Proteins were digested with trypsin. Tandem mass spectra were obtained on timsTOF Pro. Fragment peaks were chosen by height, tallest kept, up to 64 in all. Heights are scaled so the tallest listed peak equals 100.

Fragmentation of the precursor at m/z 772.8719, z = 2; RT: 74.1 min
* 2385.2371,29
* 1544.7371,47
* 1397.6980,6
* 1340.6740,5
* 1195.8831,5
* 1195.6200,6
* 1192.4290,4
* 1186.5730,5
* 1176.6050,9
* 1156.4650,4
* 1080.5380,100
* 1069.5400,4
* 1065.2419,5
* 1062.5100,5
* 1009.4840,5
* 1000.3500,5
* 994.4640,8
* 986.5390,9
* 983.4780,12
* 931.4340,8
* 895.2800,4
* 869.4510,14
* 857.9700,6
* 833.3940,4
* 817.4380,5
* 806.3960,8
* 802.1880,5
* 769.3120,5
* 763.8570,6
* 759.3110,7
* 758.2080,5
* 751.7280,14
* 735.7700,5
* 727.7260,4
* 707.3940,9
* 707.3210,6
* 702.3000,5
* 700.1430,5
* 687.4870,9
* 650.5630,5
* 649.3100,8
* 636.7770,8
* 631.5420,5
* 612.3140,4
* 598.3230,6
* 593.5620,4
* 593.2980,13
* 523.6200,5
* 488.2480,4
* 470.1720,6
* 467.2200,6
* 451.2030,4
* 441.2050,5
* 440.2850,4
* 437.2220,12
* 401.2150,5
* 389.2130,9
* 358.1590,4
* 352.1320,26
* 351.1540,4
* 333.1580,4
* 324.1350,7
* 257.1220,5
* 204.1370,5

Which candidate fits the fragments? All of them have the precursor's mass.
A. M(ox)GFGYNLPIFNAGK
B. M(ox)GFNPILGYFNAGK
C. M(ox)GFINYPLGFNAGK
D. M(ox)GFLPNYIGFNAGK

Option D, M(ox)GFLPNYIGFNAGK.

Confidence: near certain, 99%
Annotation: 204.1370 = y2, 324.1350 = a3, 352.1320 = b3, 389.2130 = y4, 401.2150 = b4-CH4SO, 488.2480 = LPNY internal, 593.2980 = y6, 612.3140 = b6-CH4SO, 763.8570 = precursor-H2O++, 869.4510 = y8, 983.4780 = y9, 1009.4840 = b9, 1080.5380 = y10, 1176.6050 = y11-NH3, 1340.6740 = y12, 1397.6980 = y13